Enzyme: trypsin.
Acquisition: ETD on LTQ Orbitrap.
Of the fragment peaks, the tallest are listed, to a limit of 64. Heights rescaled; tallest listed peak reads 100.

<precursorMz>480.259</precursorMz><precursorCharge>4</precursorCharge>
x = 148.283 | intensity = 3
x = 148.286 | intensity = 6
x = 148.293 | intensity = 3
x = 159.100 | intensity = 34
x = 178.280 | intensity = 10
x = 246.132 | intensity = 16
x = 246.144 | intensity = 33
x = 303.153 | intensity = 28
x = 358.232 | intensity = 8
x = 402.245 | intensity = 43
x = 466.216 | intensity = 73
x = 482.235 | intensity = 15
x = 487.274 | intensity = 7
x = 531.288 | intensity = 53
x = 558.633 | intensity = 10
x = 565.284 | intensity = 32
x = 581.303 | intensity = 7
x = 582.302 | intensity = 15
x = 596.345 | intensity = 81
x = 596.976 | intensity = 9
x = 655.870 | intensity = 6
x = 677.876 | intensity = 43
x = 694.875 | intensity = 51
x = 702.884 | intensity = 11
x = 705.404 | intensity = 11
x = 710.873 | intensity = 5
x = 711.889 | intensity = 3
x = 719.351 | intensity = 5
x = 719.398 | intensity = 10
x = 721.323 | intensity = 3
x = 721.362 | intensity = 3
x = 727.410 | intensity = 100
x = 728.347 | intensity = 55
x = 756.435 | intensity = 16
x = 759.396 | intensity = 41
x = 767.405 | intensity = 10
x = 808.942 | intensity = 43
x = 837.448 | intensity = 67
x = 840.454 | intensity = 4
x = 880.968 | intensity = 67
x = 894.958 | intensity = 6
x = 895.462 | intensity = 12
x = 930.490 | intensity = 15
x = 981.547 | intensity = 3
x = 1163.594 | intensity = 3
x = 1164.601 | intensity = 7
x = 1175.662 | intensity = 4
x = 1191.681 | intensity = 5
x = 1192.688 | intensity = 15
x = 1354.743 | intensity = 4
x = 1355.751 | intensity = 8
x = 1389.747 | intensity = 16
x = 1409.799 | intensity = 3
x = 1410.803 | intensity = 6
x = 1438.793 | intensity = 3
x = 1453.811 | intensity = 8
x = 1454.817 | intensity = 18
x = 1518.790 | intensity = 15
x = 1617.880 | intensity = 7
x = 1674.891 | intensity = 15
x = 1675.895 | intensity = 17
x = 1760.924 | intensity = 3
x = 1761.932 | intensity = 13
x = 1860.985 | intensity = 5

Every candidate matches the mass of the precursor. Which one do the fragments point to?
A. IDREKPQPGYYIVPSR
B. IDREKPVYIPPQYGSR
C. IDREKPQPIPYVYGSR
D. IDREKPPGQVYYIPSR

Select C (IDREKPQPIPYVYGSR).

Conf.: firm
Interpreted peaks: 159.100 z1, 246.132 z2, 246.144 c2, 303.153 z3, 402.245 c3, 466.216 z4, 482.235 y4, 531.288 c4, 558.633 c14^3+, 565.284 z5, 581.303 y5, 582.302 z10^2+, 596.345 c10^2+, 596.976 z15^3+, 677.876 c11^2+, 694.875 z12^2+, 727.410 c12^2+, 728.347 z6, 756.435 c6, 759.396 z13^2+, 808.942 c13^2+, 837.448 c14^2+, 880.968 c15^2+, 894.958 z15^2+, 895.462 z15^2+ iso1, 981.547 c8, 1163.594 z10, 1164.601 z10+H, 1191.681 c10, 1354.743 c11, 1389.747 z12+H, 1453.811 c12, 1518.790 z13+H, 1674.891 z14+H, 1675.895 z14+H iso1, 1760.924 c15